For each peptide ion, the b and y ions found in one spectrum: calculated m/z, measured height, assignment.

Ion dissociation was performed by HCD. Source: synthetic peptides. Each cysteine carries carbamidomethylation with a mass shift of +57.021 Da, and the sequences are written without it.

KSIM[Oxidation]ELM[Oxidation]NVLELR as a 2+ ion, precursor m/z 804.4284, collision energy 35
	175.119,740 [y1]
	216.134,259 [b2]
	288.203,999 [y2]
	329.218,234 [b3]
	417.246,308 [y3]
	476.254,49 [b4]
	530.330,456 [y4]
	605.296,74 [b5]
	629.398,160 [y5]
	640.323,49 [y10 2+]
	696.865,37 [y11 2+]
	718.380,99 [b6]
	743.441,456 [y6]
	890.476,296 [y7]
	1003.560,259 [y8]
	1078.527,37 [b9]
	1132.603,296 [y9]
	1279.638,86 [y10]

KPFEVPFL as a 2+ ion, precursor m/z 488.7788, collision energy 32
	132.102,330 [y1]
	226.155,40 [b2]
	279.170,140 [y2]
	373.223,40 [b3]
	376.223,70 [y3]
	502.266,60 [b4]
	601.334,999 [b5]
	698.387,80 [b6]
	845.456,320 [b7]

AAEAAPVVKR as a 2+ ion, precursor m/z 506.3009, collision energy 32
	143.081,290 [b2]
	175.119,80 [y1]
	272.124,290 [b3]
	299.705,160 [y5 2+]
	303.214,20 [y2]
	335.224,70 [y6 2+]
	343.161,230 [b4]
	370.742,60 [y7 2+]
	402.282,30 [y3]
	414.198,60 [b5]
	435.264,110 [y8 2+]
	470.782,80 [y9 2+]
	501.351,30 [y4]
	598.404,999 [y5]
	669.441,340 [y6]
	740.478,340 [y7]
	869.520,200 [y8]
	940.557,10 [y9]

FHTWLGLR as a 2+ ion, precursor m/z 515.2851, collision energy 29
	175.119,60 [y1]
	285.135,839 [b2]
	345.224,60 [y3]
	386.182,100 [b3]
	441.751,330 [y7 2+]
	458.309,80 [y4]
	644.388,330 [y5]
	745.436,999 [y6]
	882.494,20 [y7]

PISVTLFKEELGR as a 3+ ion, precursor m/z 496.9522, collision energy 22
	211.144,140 [b2]
	232.140,10 [y2]
	298.176,20 [b3]
	345.224,20 [y3]
	366.206,30 [y6 2+]
	439.740,30 [y7 2+]
	474.267,30 [y4]
	496.282,80 [y8 2+]
	498.292,10 [b5]
	508.295,20 [b9 2+]
	546.806,60 [y9 2+]
	572.816,10 [b10 2+]
	596.340,40 [y10 2+]
	603.310,70 [y5]
	611.376,20 [b6]
	639.856,999 [y11 2+]
	696.398,200 [y12 2+]
	731.405,30 [y6]
	758.445,10 [b7]
	878.473,10 [y7]

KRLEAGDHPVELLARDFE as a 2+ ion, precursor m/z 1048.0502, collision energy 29
	285.203,40 [b2]
	527.330,70 [b4]
	598.367,10 [b5]
	616.823,20 [b11 2+]
	637.294,20 [y5]
	655.389,10 [b6]
	729.907,20 [b13 2+]
	750.378,20 [y6]
	765.425,20 [b14 2+]
	770.416,999 [b7]
	843.476,50 [b15 2+]
	863.462,70 [y7]
	900.989,340 [b16 2+]
	907.474,60 [b8]
	974.524,50 [b17 2+]
	984.003,160 [y17 2+]
	1188.626,60 [y10]
	1232.638,30 [b11]
	1325.685,370 [y11]

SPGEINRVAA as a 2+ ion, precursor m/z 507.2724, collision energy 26
	161.092,110 [y2]
	185.092,240 [b2]
	242.114,100 [b3]
	260.160,20 [y3]
	371.156,200 [b4]
	377.696,120 [b7 2+]
	415.230,20 [y8 2+]
	416.262,40 [y4]
	427.230,240 [b8 2+]
	462.749,430 [b9 2+]
	463.756,999 [y9 2+]
	484.240,60 [b5]
	530.305,270 [y5]
	643.389,450 [y6]
	754.384,50 [b7]
	772.431,160 [y7]
	829.453,729 [y8]
	853.453,100 [b8]
	924.490,10 [b9]
	926.505,30 [y9]

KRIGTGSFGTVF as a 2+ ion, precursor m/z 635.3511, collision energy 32
	166.086,553 [y1]
	265.155,482 [y2]
	285.203,89 [b2]
	350.709,36 [b7 2+]
	398.287,36 [b3]
	424.243,125 [b8 2+]
	452.754,214 [b9 2+]
	455.309,36 [b4]
	503.277,999 [b10 2+]
	552.812,606 [b11 2+]
	556.357,71 [b5]
	570.292,18 [y5]
	613.378,125 [b6]
	700.410,232 [b7]
	847.478,339 [b8]
	904.500,482 [b9]
	1005.548,696 [b10]
	1104.616,214 [b11]
	1141.600,36 [y11]

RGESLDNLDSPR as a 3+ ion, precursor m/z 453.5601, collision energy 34
	175.119,270 [y1]
	180.106,20 [y3 2+]
	214.130,30 [b2]
	272.172,190 [y2]
	343.172,170 [b3]
	359.204,899 [y3]
	430.204,659 [b4]
	443.225,20 [b8 2+]
	474.231,999 [y4]
	543.289,350 [b5]
	587.315,210 [y5]
	658.315,749 [b6]
	701.358,140 [y6]
	772.358,609 [b7]
	816.385,50 [y7]

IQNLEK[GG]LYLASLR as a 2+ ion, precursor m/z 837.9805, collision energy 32
	175.119,170 [y1]
	242.150,619 [b2]
	288.203,60 [y2]
	356.193,559 [b3]
	375.235,320 [y3]
	446.272,460 [y4]
	469.277,110 [b4]
	539.324,30 [y8 2+]
	559.356,460 [y5]
	598.320,80 [b5]
	603.846,30 [y9 2+]
	615.348,10 [b9 2+]
	660.388,100 [y10 2+]
	717.409,90 [y11 2+]
	722.420,969 [y6]
	835.504,999 [y7]
	840.457,70 [b6]
	953.541,40 [b7]
	1077.641,789 [y8]
	1116.605,40 [b8]
	1206.684,909 [y9]
	1229.689,20 [b9]
	1319.768,410 [y10]
	1433.811,819 [y11]